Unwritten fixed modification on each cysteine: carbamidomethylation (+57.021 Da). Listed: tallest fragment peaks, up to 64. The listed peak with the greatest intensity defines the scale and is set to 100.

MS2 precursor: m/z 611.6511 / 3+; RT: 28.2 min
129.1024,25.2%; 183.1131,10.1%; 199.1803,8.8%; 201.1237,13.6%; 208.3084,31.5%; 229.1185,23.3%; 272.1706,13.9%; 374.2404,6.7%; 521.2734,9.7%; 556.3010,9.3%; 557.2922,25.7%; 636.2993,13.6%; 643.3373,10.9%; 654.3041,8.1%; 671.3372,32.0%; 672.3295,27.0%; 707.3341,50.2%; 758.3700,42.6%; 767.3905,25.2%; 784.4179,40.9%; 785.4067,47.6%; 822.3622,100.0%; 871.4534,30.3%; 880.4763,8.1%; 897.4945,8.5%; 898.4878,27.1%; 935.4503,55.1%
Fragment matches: 374.2404 -> y3+, 521.2734 -> y4+, 636.2993 -> y5+, 707.3341 -> y6+, 822.3622 -> y7+, 935.4503 -> y8+, 229.1185 -> b2+, 557.2922 -> b5+, 672.3295 -> b6+, 785.4067 -> b7+, 898.4878 -> b8+, 129.1024 -> y1-H2O+, 643.3373 -> y6-CH4SO+, 758.3700 -> y7-CH4SO+, 871.4534 -> y8-CH4SO+, 654.3041 -> b6-H2O+, 767.3905 -> b7-H2O+, 880.4763 -> b8-H2O+, 201.1237 -> a2+
Matches:
- DLKAEN[Deamidated]LLLDADM[Oxidation]NIK [tentative, 55%]
- DLKAENLLLDADM[Oxidation]NIK picked at isotope +1 [doubtful, 30%]
A deamidated peptide is hard to tell from a heavier isotope of the unmodified one.
Measured neutral mass: 1831.931 Da

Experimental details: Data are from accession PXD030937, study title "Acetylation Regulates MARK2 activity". Sample: Homo sapiens. The study tests whether the acetyltransferase CBP acetylates the tau kinase MARK2 and how this changes MARK2 phosphorylation. Catalytically inactive MARK2 (K82R) was expressed in 293A cells alone or together with wild-type CBP, immunopurified, gel-excised and mapped for acetylation and phosphorylation sites by LC-MS/MS. Sample details: strain: 293A; material: immunopurified MARK2 gel band from transfected cells; genotype: MARK2-K82R (kinase inactive) overexpression. Peptides were generated by digestion with trypsin. MS/MS on Q Exactive HF, fragmentation by HCD.